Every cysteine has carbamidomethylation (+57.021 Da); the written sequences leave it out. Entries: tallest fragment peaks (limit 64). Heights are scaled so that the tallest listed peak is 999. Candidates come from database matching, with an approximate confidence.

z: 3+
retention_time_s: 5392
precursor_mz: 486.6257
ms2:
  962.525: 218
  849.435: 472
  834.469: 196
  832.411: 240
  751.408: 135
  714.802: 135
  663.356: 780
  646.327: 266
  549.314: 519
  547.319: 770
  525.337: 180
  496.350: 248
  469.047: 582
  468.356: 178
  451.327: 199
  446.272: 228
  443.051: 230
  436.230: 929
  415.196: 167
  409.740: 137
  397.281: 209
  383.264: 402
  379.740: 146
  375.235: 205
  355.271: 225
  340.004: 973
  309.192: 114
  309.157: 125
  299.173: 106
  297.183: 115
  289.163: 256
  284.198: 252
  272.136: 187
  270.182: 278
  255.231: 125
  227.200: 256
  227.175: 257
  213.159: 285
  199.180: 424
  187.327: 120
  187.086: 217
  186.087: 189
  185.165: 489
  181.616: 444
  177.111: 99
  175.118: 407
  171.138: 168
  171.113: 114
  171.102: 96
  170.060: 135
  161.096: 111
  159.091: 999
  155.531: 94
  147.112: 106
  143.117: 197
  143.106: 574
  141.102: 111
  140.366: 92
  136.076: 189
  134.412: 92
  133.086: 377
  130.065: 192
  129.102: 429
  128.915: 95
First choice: IVGILLWNLFNR
Confidence: firm, 99%
Next best: none found
Modified residues: none | Chemical formula: C71H112N18O15 | Calculated monoisotopic mass: 1456.8555 Da | Matched intensity: 44% | Order taken from the database: I1-V2
What each peak is:
ion	m/z
y(1)	175.118
y(2)	289.163
y(3)	436.230
y(4)	549.314
y(5)	663.356
y(6)	849.435
y(7)	962.525
b(2)	213.159
b(3)	270.182
b(4)	383.264
b(5)	496.350
y(2)-NH3	272.136
y(5)-NH3	646.327
y(6)-NH3	832.411
a(2)	185.165
a(4)	355.271
a(5)	468.356
internal-GIL	284.198
internal-GILL	397.281
W immonium	159.091

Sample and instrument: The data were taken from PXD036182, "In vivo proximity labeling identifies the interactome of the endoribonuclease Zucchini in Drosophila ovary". Material from Drosophila melanogaster was analysed. Sample details: material: ovary; genotype: transgenic Zucchini-TurboID; treatment: bait: Zucchini-TurboID; extract: streptavidin-enriched biotinylated peptides. Proteolytic enzyme: trypsin. Fragmentation was carried out by HCD, with Orbitrap Eclipse as the instrument.